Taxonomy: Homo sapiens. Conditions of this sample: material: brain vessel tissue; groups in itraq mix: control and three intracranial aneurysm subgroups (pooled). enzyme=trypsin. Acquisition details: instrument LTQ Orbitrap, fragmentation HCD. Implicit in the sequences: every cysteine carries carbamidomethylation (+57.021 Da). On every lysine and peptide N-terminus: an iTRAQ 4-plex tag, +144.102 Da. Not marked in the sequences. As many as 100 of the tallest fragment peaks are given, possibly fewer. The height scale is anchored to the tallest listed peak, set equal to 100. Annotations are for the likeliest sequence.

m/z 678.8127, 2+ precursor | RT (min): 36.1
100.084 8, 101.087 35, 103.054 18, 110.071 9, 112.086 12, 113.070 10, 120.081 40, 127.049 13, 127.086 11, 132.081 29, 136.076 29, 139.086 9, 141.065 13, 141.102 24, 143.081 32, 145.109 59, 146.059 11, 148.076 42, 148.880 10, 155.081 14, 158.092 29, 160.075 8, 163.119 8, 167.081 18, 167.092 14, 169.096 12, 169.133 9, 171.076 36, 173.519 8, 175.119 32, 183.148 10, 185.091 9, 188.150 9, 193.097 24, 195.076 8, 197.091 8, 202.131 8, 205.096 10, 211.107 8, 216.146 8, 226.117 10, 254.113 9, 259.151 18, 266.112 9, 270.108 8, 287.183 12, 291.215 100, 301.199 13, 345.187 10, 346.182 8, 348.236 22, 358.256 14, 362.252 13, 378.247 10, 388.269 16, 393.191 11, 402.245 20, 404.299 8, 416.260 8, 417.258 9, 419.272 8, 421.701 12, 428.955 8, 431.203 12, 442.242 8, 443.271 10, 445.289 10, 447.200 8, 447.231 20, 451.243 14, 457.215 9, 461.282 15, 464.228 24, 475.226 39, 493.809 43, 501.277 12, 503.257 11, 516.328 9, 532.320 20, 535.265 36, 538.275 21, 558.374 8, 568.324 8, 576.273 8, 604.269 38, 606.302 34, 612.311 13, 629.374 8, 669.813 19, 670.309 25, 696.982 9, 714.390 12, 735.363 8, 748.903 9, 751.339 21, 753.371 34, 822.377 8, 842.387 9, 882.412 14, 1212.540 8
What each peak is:
175.119 y1 +R
393.191 y3 +MS
464.228 y4 +A
535.265 y5 +A
606.302 y6 +A
753.371 y7 +F
882.412 y8 +E
259.151 b1 +N
346.182 b2 +S
475.226 b3 +E
604.269 b4 +E
751.339 b5 +F
822.377 b6 +A
158.092 y1-17
447.200 y4-17
735.363 y7-18
457.215 b3-18
447.231 a3
576.273 a4
669.813 precursor-18^2
670.309 precursor-17^2
112.086 Imm-R-17
120.081 Imm-F
145.109 tag ion
Candidate sequences:
1) NSEEFAAAMSR (0.90)
Modified residues: only the fixed ones
Precursor error: -11.3 ppm
Explained intensity: 33%
Cleavages seen: 9 of 10
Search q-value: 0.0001
Protein: Apolipoprotein B-100 (APOB, P04114)
Taxon: Homo sapiens
Observed mass: 1355.611 Da